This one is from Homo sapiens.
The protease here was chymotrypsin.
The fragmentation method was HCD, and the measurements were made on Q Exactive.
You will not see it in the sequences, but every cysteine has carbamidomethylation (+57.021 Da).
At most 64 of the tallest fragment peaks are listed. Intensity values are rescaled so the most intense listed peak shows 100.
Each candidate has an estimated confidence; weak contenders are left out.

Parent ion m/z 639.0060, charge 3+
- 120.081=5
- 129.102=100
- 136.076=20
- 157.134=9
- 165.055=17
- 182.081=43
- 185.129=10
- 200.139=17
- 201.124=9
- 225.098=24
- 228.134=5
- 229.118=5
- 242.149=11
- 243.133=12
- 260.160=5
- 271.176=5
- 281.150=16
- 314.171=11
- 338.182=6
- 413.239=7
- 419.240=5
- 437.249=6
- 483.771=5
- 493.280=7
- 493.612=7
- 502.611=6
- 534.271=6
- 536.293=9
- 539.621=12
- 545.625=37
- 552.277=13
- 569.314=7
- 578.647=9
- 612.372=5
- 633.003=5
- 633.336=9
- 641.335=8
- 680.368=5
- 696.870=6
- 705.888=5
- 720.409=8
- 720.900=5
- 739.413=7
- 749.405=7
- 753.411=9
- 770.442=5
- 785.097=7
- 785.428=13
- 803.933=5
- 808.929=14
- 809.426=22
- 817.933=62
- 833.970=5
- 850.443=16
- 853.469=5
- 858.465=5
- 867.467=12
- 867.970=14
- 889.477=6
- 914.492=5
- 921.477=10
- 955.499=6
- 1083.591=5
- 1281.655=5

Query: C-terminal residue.
Y, that is, tyrosine.

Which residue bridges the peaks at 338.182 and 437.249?
Delta = 99.067; match: valine (V) (residue mass 99.068).

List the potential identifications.
HSLVDKSNINRQLEVY [very strong]

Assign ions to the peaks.
182.081 is y1; 281.150 is y2; 921.477 is y7; 889.477 is y15^2+; 225.098 is b2; 338.182 is b3; 437.249 is b4; 552.277 is b5; 680.368 is b6; 696.870 is b12^2+; 753.411 is b13^2+; 817.933 is b14^2+; 867.467 is b15^2+; 419.240 is b4-H2O; 534.271 is b5-H2O; 808.929 is b14-H2O^2+; 809.426 is b14-NH3^2+; 858.465 is b15-H2O^2+; 633.003 is p-H2O^3+; 633.336 is p-NH3^3+; 200.139 is int. NI-CO; 201.124 is int. SL; 228.134 is int. NI; 229.118 is int. EV; 242.149 is int. QL; 243.133 is int. LE; 136.076 is immonium Y; 867.970 is b15^2+ M+1

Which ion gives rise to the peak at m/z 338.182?
m/z 338.182 = b3; the first 3 residues (HSL), charge 1+.

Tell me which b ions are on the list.
b2, b3, b4, b5, b6, b12, b13, b14 and b15.